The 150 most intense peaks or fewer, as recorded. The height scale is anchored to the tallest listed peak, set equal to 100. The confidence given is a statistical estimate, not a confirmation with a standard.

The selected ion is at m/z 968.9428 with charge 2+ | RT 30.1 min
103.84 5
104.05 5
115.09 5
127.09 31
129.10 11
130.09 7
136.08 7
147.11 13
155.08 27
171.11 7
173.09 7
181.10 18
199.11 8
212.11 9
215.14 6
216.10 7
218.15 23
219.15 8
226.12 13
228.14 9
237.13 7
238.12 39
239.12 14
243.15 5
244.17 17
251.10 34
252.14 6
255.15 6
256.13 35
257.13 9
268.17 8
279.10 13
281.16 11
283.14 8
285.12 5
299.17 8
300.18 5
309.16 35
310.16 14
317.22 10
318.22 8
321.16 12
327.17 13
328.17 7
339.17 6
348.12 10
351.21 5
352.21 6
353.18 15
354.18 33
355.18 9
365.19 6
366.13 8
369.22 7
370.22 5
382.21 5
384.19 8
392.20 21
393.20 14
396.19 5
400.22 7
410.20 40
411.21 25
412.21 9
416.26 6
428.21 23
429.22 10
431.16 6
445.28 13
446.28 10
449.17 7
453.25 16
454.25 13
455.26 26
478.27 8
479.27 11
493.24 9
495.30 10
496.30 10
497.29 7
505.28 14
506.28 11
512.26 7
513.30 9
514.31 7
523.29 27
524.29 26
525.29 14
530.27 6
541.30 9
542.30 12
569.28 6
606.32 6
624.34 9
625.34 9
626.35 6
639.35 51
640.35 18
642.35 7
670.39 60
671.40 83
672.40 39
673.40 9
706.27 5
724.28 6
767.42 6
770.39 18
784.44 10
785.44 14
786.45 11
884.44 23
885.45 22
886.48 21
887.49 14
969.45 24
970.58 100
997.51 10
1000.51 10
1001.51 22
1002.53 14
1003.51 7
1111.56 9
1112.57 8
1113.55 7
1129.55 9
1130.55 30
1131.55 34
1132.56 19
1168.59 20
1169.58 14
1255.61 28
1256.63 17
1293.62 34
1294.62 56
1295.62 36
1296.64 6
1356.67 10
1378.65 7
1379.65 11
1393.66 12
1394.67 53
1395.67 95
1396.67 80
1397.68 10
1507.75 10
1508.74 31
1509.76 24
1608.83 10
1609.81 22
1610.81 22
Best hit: DYSTNTSGNINMPSPNPK
Estimated confidence: almost certain
Intensity explained: 15%; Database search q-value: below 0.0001; Species: Saccharomyces cerevisiae; Measured neutral mass: 1935.871 Da
Interpreted peaks:
y1: 147.11
y2: 244.17
y4: 455.26
y5: 542.30
y6: 639.35
y7: 770.39
y8: 884.44
y10: 1111.56
y11: 1168.59
y12: 1255.61
y13: 1356.67
b2: 279.10
b3: 366.13
y1-H2O: 129.10
y1-NH3: 130.09
b3-H2O: 348.12
b4-H2O: 449.17
a2: 251.10
imm. M: 104.05
imm. Y: 136.08
y6 13C: 640.35
y10 13C: 1112.57
y11 13C: 1169.58
Likely also present: GPTATITYEDTNPQQVAK, charge 2, m/z 967.48; its peaks: b2 155.08, y2 218.15, b3 256.13, y3 317.22, b4 327.17, y4 445.28, b6 541.30, b7 642.35, y6 670.39, y7 784.44, y9 1000.51, y10 1129.55, y12 1393.66

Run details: The sample is from Saccharomyces cerevisiae. Experimental condition: material: mitochondria; genotype: wild type; method: Orbitrap Exploris 480, DDA positive mode. Digestion protease: trypsin. The fragments were produced by HCD.